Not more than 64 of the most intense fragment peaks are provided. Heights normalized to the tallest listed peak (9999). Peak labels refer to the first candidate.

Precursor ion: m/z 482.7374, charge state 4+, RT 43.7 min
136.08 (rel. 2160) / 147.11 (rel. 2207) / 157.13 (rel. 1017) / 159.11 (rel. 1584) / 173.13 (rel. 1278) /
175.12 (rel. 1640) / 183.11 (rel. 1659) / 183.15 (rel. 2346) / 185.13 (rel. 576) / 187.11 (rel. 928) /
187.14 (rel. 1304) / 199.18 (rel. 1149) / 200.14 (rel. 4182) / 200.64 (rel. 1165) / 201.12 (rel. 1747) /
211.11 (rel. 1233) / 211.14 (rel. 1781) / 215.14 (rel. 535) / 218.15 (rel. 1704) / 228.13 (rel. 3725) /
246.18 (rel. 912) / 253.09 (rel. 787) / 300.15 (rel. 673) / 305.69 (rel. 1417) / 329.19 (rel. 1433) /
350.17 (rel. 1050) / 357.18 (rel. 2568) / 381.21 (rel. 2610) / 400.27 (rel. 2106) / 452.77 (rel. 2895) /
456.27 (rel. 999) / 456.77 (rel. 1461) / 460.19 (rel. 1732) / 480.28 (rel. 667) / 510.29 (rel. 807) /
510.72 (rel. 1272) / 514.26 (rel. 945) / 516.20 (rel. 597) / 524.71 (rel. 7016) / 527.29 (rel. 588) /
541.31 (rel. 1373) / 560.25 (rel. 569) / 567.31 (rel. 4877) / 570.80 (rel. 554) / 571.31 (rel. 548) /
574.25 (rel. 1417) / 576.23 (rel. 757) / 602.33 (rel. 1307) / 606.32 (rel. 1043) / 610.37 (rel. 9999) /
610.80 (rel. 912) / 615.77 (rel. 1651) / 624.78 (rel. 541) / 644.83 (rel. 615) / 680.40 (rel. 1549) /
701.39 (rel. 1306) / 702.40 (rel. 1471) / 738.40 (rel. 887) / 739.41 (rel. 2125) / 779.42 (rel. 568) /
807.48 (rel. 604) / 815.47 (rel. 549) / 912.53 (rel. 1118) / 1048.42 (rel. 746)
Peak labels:
* 147.11 = y1
* 218.15 = y2
* 381.21 = y3
* 480.28 = y4
* 567.31 = y5
* 680.40 = y6
* 253.09 = b2
* 576.23 = b4
* 460.19 = b8^2+
* 1048.42 = b9
* 524.71 = b9^2+
* 574.25 = b10^2+
* 624.78 = b11^2+
* 200.14 = y2-18
* 201.12 = y2-17
* 516.20 = b9-17^2+
* 615.77 = b11-18^2+
* 350.17 = int SVY
* 136.08 = imm Y
Plausible peptides:
1. HDWHQTGGEVTISVYAK - 99%
Mods: none | Mass error: -1.0 ppm | Intensity explained: 37% | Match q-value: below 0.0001 | From protein: Cysteine and histidine-rich domain-containing protein 1 (CHORDC1, Q9UHD1) | Organism: Homo sapiens | Observed mass: 1926.920 Da | Order not shown by the fragments: H1-D2, W3-H4, Q5-G8

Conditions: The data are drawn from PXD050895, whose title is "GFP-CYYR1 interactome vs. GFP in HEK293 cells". Organism: Homo sapiens. Conditions of this sample: strain: HEK293; material: cell lysate; extract: GFP-Trap affinity pull-down. Enzyme used for proteolysis: trypsin. Spectra were recorded on Q Exactive HF-X using HCD fragmentation.